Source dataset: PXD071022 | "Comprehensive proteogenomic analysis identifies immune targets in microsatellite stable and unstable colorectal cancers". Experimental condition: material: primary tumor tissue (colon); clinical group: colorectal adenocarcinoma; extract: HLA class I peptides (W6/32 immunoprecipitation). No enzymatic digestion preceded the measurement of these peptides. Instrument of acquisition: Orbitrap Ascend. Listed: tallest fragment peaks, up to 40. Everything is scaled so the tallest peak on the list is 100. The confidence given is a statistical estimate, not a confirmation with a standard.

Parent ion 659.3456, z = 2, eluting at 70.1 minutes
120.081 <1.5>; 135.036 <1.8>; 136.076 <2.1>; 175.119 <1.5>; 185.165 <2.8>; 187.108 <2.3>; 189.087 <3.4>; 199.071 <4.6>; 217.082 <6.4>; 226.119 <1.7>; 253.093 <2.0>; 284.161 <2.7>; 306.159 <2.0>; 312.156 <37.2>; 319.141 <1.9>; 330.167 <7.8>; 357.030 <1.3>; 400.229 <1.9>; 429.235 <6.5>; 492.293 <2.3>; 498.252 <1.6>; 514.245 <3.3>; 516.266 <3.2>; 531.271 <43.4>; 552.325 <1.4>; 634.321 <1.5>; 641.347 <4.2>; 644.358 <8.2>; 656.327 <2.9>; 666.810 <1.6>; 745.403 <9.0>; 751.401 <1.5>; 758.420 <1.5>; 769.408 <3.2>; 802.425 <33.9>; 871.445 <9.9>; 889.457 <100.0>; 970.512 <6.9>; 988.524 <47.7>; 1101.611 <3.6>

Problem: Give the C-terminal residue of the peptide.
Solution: Methionine, symbol M.

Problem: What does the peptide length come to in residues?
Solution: It has 12 residues.

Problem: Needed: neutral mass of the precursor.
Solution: Subtract 1.00728 from the m/z and multiply the result by 2: 1316.677 Da.

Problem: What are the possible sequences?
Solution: DTIVSGTLPQRM (prob. 99%)

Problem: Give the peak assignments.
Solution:
187.11	VS internal
189.09	a2
199.07	b2-H2O
217.08	b2
226.12	PQ internal
306.16	y2
312.16	b3-H2O
330.17	b3
429.24	b4
498.25	b5-H2O
514.25	y4-NH3
516.27	b5
531.27	y4
644.36	y5
656.33	b7-H2O
745.40	y6
769.41	b8-H2O
802.43	y7
871.45	y8-H2O
889.46	y8
970.51	y9-H2O
988.52	y9
1101.61	y10